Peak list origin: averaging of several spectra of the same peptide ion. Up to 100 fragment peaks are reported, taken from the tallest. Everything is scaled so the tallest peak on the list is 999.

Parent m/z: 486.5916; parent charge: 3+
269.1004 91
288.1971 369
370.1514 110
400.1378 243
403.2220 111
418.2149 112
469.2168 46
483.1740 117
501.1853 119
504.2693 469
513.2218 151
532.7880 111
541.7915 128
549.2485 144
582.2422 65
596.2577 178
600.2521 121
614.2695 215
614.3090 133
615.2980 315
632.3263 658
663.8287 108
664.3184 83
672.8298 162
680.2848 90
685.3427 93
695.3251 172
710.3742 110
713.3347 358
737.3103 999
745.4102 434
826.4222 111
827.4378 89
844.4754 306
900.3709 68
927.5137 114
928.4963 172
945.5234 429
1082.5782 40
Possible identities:
* IMMHTVLQTDLR	0.99
Modifications: none
Molecular formula: C62H108N18O18S2
Matched intensity: 77%
Marked peaks: 269.10 [internal MH], 288.20 [y2], 370.15 [internal MHT], 400.14 [internal MMH], 403.22 [y3], 469.22 [internal MHTV], 501.19 [internal MMHT], 504.27 [y4], 513.22 [b4], 532.79 [y9-H2O++], 541.79 [y9++], 596.26 [b5-H2O], 614.27 [b5], 614.31 [y5-H2O], 615.30 [y5-NH3], 632.33 [y5], 663.83 [y11-H2O++], 664.32 [y11-NH3++], 672.83 [y11++], 685.34 [a6], 695.33 [b6-H2O], 713.33 [b6], 745.41 [y6], 826.42 [b7], 827.44 [b7 iso1], 844.48 [y7], 927.51 [y8-H2O], 928.50 [y8-NH3], 945.52 [y8], 1082.58 [y9]

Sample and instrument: Species of origin: Zea mays. Fragmentation type: CID.